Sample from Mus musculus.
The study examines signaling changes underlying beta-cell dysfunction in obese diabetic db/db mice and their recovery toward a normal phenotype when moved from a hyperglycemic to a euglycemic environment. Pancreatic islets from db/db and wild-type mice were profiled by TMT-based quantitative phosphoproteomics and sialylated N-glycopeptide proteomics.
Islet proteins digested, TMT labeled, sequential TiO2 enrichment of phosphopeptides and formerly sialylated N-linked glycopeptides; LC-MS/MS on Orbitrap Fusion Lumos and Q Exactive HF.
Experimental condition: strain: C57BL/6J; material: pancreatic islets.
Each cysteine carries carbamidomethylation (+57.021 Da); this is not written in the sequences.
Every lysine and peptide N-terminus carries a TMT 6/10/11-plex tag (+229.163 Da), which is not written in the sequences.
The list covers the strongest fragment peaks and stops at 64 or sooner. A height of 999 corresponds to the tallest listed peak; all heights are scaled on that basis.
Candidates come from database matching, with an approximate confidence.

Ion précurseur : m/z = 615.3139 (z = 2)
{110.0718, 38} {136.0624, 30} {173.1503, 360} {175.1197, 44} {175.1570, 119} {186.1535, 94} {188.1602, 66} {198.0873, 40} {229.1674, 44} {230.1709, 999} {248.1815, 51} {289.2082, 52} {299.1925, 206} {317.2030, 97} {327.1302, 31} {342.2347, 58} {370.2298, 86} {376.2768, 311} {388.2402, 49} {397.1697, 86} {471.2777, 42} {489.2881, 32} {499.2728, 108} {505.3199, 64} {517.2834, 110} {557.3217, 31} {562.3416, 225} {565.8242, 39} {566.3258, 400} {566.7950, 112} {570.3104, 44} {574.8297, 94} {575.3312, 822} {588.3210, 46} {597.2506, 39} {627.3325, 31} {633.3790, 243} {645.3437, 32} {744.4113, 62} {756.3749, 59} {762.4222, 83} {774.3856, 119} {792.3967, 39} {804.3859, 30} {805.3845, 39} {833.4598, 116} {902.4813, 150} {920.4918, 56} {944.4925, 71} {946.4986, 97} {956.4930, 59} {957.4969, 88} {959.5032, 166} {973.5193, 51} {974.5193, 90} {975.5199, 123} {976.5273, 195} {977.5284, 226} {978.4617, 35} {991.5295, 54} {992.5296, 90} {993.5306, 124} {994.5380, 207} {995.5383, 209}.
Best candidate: S(ph)AEAGEK
Est. probability: 99%
Modifications: phosphorylation on S1
Monoisotopic mass: 1228.6106 Da
From protein: Intermembrane lipid transfer protein VPS13C (Vps13c, Q8BX70)
Precursor neutral mass: 1228.613 Da
Stretches of unproven order: none
Fragment annotation:
{110.0718, 38}[unassigned] {136.0624, 30}[unassigned] {173.1503, 360}[unassigned] {175.1197, 44}[unassigned] {175.1570, 119}[unassigned] {186.1535, 94}[unassigned] {188.1602, 66}[unassigned] {198.0873, 40}[unassigned] {229.1674, 44}[unassigned] {230.1709, 999}[tag ion] {248.1815, 51}[unassigned] {289.2082, 52}[unassigned] {299.1925, 206}[unassigned] {317.2030, 97}[unassigned] {327.1302, 31}[unassigned] {342.2347, 58}[unassigned] {370.2298, 86}[b2-98] {376.2768, 311}[y1] {388.2402, 49}[unassigned] {397.1697, 86}[b1] {471.2777, 42}[unassigned] {489.2881, 32}[unassigned] {499.2728, 108}[b3-98] {505.3199, 64}[y2] {517.2834, 110}[unassigned] {557.3217, 31}[unassigned] {562.3416, 225}[y3] {565.8242, 39}[unassigned] {566.3258, 400}[prec-98(2+)] {566.7950, 112}[unassigned] {570.3104, 44}[b4-98] {574.8297, 94}[unassigned] {575.3312, 822}[unassigned] {588.3210, 46}[unassigned] {597.2506, 39}[b3] {627.3325, 31}[b5-98] {633.3790, 243}[y4] {645.3437, 32}[unassigned] {744.4113, 62}[y5-18] {756.3749, 59}[b6-98] {762.4222, 83}[y5] {774.3856, 119}[unassigned] {792.3967, 39}[unassigned] {804.3859, 30}[unassigned] {805.3845, 39}[unassigned] {833.4598, 116}[y6] {902.4813, 150}[unassigned] {920.4918, 56}[unassigned] {944.4925, 71}[unassigned] {946.4986, 97}[unassigned] {956.4930, 59}[unassigned] {957.4969, 88}[unassigned] {959.5032, 166}[unassigned] {973.5193, 51}[unassigned] {974.5193, 90}[unassigned] {975.5199, 123}[unassigned] {976.5273, 195}[unassigned] {977.5284, 226}[unassigned] {978.4617, 35}[unassigned] {991.5295, 54}[unassigned] {992.5296, 90}[unassigned] {993.5306, 124}[unassigned] {994.5380, 207}[unassigned] {995.5383, 209}[unassigned].